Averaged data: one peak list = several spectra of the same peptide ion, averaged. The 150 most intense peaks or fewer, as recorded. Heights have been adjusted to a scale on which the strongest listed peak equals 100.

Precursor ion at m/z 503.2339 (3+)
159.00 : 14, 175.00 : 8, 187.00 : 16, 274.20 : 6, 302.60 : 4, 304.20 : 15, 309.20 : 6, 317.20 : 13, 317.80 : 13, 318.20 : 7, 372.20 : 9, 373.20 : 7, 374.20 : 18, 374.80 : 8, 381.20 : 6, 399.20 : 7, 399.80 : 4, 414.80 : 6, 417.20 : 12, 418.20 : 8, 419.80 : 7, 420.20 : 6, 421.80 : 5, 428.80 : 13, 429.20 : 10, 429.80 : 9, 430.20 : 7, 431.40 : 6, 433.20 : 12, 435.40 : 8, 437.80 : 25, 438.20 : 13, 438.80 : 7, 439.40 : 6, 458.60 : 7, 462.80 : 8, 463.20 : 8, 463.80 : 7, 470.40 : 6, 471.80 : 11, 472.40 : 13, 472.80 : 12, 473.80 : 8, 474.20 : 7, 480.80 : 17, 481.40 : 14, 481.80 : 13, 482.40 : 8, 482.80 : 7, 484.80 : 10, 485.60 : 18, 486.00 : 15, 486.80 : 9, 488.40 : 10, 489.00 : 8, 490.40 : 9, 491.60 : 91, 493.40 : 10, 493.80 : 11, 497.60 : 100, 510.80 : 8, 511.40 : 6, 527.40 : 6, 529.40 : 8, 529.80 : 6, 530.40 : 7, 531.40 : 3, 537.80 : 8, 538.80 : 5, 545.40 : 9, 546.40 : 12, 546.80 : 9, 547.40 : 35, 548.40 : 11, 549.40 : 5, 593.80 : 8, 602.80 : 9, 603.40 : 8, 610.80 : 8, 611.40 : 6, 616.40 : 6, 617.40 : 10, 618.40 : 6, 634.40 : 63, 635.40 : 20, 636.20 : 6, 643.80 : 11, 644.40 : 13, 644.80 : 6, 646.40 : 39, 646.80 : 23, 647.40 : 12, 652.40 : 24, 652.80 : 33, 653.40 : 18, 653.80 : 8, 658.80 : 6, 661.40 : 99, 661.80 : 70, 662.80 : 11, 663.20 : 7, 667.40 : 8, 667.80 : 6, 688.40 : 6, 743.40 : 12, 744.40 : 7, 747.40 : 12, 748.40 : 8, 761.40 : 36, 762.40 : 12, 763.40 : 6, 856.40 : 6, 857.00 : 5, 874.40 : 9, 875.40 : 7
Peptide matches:
1. SVTEAGSELSNEER	99%
PTMs: none
Formula: C59H98N18O28
Matched intensity: 33%
Bonds covered: 9 of 13
Order not shown by the fragments: S1-V2, T3-E4, S7-E8, E13-R14
Ions assigned:
ion	m/z
y2	304.20
y3	433.20
y4	547.40
y5	634.40
y6	747.40
y9(2+)	510.80
y10(2+)	546.40
y12(2+)	661.40
b4	417.20
b5	488.40
b6	545.40
b8	761.40
b9	874.40
b9(2+)	437.80
b10(2+)	481.40
b12(2+)	602.80
precursor-18(3+)	497.60
y4 iso1	548.40
y5 iso1	635.40
b8 iso1	762.40

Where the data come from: Origin (species): Danio rerio. Acquired with CID fragmentation. Expect fragment mass errors of up to 0.5 m/z.